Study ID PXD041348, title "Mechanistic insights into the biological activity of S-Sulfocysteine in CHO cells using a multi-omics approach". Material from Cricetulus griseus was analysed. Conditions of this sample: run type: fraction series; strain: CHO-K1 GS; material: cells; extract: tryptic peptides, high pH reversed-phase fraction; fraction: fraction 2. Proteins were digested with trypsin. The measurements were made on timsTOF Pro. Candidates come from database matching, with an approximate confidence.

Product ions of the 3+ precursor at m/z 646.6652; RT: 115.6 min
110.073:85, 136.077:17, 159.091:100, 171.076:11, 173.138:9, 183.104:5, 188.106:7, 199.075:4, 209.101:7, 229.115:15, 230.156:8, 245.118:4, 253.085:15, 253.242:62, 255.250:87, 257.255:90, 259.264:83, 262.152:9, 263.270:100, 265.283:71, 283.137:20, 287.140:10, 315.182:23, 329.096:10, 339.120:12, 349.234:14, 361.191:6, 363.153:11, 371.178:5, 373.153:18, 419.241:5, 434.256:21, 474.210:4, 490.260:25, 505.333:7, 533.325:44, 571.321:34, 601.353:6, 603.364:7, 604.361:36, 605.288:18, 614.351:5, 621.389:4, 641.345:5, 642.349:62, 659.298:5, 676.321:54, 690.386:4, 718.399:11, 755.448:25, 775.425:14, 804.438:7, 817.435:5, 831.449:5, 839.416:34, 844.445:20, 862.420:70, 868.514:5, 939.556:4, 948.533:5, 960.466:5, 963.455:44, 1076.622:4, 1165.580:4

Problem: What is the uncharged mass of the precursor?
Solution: The expression (m/z − 1.00728) × 3 evaluates to 1936.974 Da.

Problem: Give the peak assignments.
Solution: 262.152 y2 +SR | 490.260 y4 +VE | 605.288 y5 +D | 676.321 y6 +A | 862.420 y7 +W | 963.455 y8 +T | 533.325 b2 +(tmtpro)-DL | 604.361 b3 +A | 718.399 b4 +N | 775.425 b5 +G | 659.298 y6-NH3 | 844.445 b6-H2O | 505.333 a2 | 373.153 internal WAD | 159.091 immonium W

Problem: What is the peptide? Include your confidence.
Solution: (tmtpro)-DLANGSITWADVESR
ID confidence: secure

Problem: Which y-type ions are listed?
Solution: y2, y4, y5, y6, y7 and y8.

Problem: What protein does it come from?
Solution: Glycine--tRNA ligase (Gars1, A0A9J7JZ26), residues 704 to 718 (other genes whose proteins hold it: 1).

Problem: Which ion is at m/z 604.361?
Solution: m/z: 604.361 | Ion: b3 | Description: the first 3 residues (DLA), charge 1+

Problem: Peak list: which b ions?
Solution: b2, b3, b4 and b5.